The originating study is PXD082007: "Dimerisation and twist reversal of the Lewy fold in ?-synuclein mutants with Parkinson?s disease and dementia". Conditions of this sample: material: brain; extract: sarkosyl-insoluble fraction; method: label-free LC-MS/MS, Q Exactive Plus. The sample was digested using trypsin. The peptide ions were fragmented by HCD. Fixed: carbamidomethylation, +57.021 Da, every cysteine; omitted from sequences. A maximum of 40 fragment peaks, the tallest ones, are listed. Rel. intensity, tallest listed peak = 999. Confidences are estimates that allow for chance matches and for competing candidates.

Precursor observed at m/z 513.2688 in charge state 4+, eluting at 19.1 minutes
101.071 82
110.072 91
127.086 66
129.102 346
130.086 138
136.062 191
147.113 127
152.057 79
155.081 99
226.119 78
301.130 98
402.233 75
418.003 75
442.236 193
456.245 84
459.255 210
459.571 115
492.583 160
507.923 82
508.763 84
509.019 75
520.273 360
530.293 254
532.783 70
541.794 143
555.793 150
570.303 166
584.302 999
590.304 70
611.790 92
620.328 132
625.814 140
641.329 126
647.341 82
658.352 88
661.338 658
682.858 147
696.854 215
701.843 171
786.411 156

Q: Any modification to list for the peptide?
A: No reportable modification.

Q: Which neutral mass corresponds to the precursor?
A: Computed: 2049.046 Da. Method: (m/z − 1.00728) × 4.

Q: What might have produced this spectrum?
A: RAQGRGEVGAGAGPGAQAGPSAK (0.99)

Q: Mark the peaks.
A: 584.302 -> b13^2, 661.338 -> b15^2, 520.273 -> b11^2, 129.102 -> y1-H2O, 530.293 -> y6, 696.854 -> b16^2, 459.255 -> y5, 442.236 -> y10^2, 786.411 -> y9, 555.793 -> b12^2, 130.086 -> y1-NH3, 147.113 -> y1, 641.329 -> y7-NH3, 155.081 -> internal GP, 658.352 -> y7, 456.245 -> b9^2, 508.763 -> parent-H2O^4, 101.071 -> Imm-Q, 226.119 -> internal AGP, 402.233 -> y4, 509.019 -> parent-H2O^4 M+1, 127.086 -> internal GP-CO